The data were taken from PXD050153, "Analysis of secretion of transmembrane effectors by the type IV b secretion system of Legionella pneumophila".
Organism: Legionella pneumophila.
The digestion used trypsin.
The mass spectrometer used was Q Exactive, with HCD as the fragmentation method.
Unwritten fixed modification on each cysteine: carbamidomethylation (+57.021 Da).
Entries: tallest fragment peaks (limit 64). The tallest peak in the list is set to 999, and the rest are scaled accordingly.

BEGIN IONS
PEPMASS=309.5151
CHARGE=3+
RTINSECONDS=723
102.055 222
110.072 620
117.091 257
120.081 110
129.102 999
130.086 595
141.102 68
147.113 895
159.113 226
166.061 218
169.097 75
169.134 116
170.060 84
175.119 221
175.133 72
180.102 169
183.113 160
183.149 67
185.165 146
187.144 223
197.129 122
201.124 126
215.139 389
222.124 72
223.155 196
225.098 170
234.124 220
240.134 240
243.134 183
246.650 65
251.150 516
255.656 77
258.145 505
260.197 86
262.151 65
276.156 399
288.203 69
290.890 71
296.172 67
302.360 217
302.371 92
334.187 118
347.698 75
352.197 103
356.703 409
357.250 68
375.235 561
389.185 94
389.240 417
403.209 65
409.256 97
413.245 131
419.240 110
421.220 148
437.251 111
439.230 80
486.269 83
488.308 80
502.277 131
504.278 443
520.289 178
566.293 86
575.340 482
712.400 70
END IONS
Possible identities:
1. TLHSVIEK 99%
Mods: none
Elemental formula: C41H71N11O13
Precursor error: +0.2 ppm
Matched intensity: 62%
Bonds covered: 7 of 7
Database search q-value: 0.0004
Neutral mass: 925.523 Da
Order taken from the database: none
Interpreted peaks:
147.113	y1
276.156	y2
389.240	y3
488.308	y4
575.340	y5
712.400	y6
356.703	y6^2+
413.245	y7^2+
215.139	b2
352.197	b3
439.230	b4
129.102	y1-H2O
130.086	y1-NH3
258.145	y2-H2O
347.698	y6-H2O^2+
197.129	b2-H2O
334.187	b3-H2O
421.220	b4-H2O
520.289	b5-H2O
187.144	a2
223.155	internal LH-CO
225.098	internal HS
243.134	internal IE
251.150	internal LH
437.251	internal LHSV
102.055	E immonium
110.072	H immonium